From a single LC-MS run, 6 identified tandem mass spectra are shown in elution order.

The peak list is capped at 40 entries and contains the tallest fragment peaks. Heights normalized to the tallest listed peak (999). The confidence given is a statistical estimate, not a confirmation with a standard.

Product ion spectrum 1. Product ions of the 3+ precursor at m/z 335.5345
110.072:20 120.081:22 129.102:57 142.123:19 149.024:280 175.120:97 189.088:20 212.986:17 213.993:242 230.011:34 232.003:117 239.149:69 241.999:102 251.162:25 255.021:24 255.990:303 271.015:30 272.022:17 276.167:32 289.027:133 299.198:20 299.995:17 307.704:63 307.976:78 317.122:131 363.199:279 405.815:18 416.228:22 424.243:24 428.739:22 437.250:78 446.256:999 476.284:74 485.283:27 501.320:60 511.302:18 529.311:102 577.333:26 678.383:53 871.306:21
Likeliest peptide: LGRTTLSTR
ID confidence: very strong, 99%
Modifications: none
Elemental formula: C41H77N15O14
Peak labels:
m/z 175.120: y_1+
m/z 276.167: y_2+
m/z 363.199: y_3+
m/z 476.284: y_4+
m/z 577.333: y_5+
m/z 678.383: y_6+
m/z 446.256: y_8++
m/z 529.311: b_5+
m/z 437.250: y_8-H2O++
m/z 511.302: b_5-H2O+
m/z 501.320: a_5+
m/z 189.088: ST internal
m/z 416.228: GRTT internal

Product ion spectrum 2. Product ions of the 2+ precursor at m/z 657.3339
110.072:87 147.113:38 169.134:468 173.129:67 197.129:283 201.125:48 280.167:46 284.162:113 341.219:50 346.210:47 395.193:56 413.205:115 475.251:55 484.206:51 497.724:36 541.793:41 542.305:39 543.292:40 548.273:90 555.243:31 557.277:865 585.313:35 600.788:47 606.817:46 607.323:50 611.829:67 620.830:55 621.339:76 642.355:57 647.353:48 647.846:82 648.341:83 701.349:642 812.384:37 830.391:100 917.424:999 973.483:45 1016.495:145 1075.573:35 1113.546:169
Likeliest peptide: LSPVSEPEEQAK
ID confidence: very strong, 99%
Modifications: none
Elemental formula: C56H92N14O22
Peak labels:
m/z 147.113: y_1+
m/z 346.210: y_3+
m/z 475.251: y_4+
m/z 701.349: y_6+
m/z 830.391: y_7+
m/z 917.424: y_8+
m/z 1016.495: y_9+
m/z 1113.546: y_10+
m/z 557.277: y_10++
m/z 600.788: y_11++
m/z 201.125: b_2+
m/z 812.384: y_7-H2O+
m/z 548.273: y_10-H2O++
m/z 280.167: b_3-H2O+
m/z 173.129: a_2+
m/z 169.134: PV-CO internal
m/z 197.129: PV internal
m/z 284.162: SPV internal
m/z 413.205: PVSE internal
m/z 484.206: PEEQ internal
m/z 555.243: PEEQA internal

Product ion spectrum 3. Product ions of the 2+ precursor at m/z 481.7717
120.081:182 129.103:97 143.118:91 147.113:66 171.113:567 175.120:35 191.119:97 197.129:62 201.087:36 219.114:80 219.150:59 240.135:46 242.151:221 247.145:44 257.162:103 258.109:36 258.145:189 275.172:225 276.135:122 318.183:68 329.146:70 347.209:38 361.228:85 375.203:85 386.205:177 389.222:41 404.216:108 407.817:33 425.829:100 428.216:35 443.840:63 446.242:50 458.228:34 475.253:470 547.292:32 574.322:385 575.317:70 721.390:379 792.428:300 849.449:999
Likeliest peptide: IGAFVAEQK
ID confidence: very strong, 99%
Modifications: none
Elemental formula: C44H71N11O13
Peak labels:
m/z 147.113: y_1+
m/z 275.172: y_2+
m/z 404.216: y_3+
m/z 475.253: y_4+
m/z 574.322: y_5+
m/z 721.390: y_6+
m/z 792.428: y_7+
m/z 849.449: y_8+
m/z 171.113: b_2+
m/z 242.151: b_3+
m/z 389.222: b_4+
m/z 129.103: y_1-H2O+
m/z 257.162: y_2-H2O+
m/z 258.145: y_2-NH3+
m/z 386.205: y_3-H2O+
m/z 458.228: y_4-NH3+
m/z 143.118: a_2+
m/z 361.228: a_4+
m/z 191.119: AF-CO internal
m/z 201.087: AE internal
m/z 219.114: AF internal
m/z 219.150: FV-CO internal
m/z 247.145: FV internal
m/z 258.109: EQ internal
m/z 276.135: GAF internal
m/z 318.183: AFV internal
m/z 329.146: AEQ internal
m/z 375.203: GAFV internal
m/z 428.216: VAEQ internal
m/z 120.081: imm F

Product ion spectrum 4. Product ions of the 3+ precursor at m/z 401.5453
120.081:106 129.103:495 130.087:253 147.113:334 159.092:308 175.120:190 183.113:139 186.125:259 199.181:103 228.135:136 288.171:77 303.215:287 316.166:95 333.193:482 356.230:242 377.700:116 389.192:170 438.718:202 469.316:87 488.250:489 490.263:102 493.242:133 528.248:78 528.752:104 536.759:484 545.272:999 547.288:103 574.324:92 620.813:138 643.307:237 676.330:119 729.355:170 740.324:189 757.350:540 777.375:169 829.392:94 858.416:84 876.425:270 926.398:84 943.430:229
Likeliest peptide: INVEREEWK
ID confidence: very strong, 99%
Modifications: none
Elemental formula: C53H83N15O17
Peak labels:
m/z 147.113: y_1+
m/z 333.193: y_2+
m/z 876.425: y_6+
m/z 438.718: y_6++
m/z 488.250: y_7++
m/z 545.272: y_8++
m/z 228.135: b_2+
m/z 129.103: y_1-H2O+
m/z 130.087: y_1-NH3+
m/z 316.166: y_2-NH3+
m/z 858.416: y_6-H2O+
m/z 536.759: y_8-NH3++
m/z 159.092: imm W

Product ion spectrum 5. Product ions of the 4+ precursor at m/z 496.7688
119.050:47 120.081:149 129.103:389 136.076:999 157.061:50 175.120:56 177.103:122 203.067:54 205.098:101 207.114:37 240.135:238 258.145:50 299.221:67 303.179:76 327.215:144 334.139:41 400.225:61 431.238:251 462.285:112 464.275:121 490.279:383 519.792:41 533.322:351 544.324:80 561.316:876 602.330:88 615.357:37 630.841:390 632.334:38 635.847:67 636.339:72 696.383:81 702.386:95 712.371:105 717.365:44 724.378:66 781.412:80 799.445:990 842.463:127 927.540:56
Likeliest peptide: RGIYAYGFEKPSAIQQR
ID confidence: very strong, 99%
Modifications: none
Elemental formula: C90H138N26O25
Peak labels:
m/z 175.120: y_1+
m/z 303.179: y_2+
m/z 431.238: y_3+
m/z 544.324: y_4+
m/z 615.357: y_5+
m/z 702.386: y_6+
m/z 799.445: y_7+
m/z 400.225: y_7++
m/z 927.540: y_8+
m/z 464.275: y_8++
m/z 602.330: y_10++
m/z 630.841: y_11++
m/z 712.371: y_12++
m/z 327.215: b_3+
m/z 490.279: b_4+
m/z 561.316: b_5+
m/z 724.378: b_6+
m/z 519.792: y_9-H2O++
m/z 299.221: a_3+
m/z 462.285: a_4+
m/z 533.322: a_5+
m/z 696.383: a_6+
m/z 177.103: GF-CO internal
m/z 205.098: GF internal
m/z 240.135: EK-H2O internal
m/z 258.145: EK internal
m/z 334.139: GFE internal
m/z 120.081: imm F
m/z 136.076: imm Y

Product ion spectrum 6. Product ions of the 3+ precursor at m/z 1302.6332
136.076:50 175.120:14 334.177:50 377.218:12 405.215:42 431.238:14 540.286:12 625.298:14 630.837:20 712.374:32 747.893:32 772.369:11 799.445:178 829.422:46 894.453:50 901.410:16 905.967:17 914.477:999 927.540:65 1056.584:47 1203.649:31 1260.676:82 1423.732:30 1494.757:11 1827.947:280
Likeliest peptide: NEIVDSFDDMNLSESLLRGIYAYGFEKPSAIQQR
ID confidence: strong, 90%
Modifications: none
Elemental formula: C172H265N45O57S
Peak labels:
m/z 175.120: y_1+
m/z 431.238: y_3+
m/z 799.445: y_7+
m/z 927.540: y_8+
m/z 1056.584: y_9+
m/z 1203.649: y_10+
m/z 1260.676: y_11+
m/z 630.837: y_11++
m/z 1423.732: y_12+
m/z 712.374: y_12++
m/z 747.893: y_13++
m/z 829.422: y_14++
m/z 1827.947: y_16+
m/z 914.477: y_16++
m/z 905.967: y_16-NH3++
m/z 334.177: GIY internal
m/z 405.215: FEK internal
m/z 136.076: imm Y

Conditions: Taxonomy: Homo sapiens. How were the ions fragmented? By HCD.